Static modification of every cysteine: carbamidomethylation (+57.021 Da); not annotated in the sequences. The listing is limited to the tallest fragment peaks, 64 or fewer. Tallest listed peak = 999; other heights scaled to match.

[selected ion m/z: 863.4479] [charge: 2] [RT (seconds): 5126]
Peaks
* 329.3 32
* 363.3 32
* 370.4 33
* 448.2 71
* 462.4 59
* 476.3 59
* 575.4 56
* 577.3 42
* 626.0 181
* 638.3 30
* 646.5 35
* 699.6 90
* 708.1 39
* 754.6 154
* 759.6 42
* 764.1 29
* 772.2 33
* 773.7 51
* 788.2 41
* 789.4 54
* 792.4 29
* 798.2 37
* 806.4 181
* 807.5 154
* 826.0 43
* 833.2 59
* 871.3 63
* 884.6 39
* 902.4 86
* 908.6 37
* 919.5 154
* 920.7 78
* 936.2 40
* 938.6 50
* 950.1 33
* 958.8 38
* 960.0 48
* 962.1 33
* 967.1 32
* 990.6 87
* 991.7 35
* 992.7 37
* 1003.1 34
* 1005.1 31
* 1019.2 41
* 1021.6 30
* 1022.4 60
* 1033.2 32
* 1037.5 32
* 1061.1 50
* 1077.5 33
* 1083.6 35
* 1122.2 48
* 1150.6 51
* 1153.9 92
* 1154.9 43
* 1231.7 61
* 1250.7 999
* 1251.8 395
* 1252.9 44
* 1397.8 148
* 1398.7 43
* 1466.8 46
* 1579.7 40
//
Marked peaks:
y4+ 462.4
y5+ +L 575.4
y6+ +A 646.5
y7+ +C 806.4
y8+ +L 919.5
y9+ +A 990.6
y10++ +Y 577.3
y11+ +P 1250.7
y11++ 626.0
y12+ +F 1397.8
y12++ 699.6
b3+ +LSQ 329.3
b4+ +F 476.3
b13+ 1466.8
b14+ +L 1579.7
y13-H2O++ 754.6
a4+ 448.2
y8+ isotope 920.7
y9+ isotope 991.7
y11+ isotope 1251.8
y12+ isotope 1398.7
Candidates, best first:
* LSQFPYALCALSDLK	99%
Modifications: only the fixed ones
Molecular formula: C79H124N18O23S
Calculated mass: 1724.8807 Da
Share of listed intensity explained: 60%
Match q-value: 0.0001
Precursor neutral mass: 1724.881 Da
Order taken from the database: L1-Q3, S12-D13

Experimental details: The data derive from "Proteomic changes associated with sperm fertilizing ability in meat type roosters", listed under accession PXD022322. The biological material was derived from Gallus gallus. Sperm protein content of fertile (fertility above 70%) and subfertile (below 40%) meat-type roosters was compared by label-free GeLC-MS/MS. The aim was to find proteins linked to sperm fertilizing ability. Proteolysis: trypsin. MS instrument: LTQ Orbitrap Velos. Fragment tolerance: 0.5 m/z.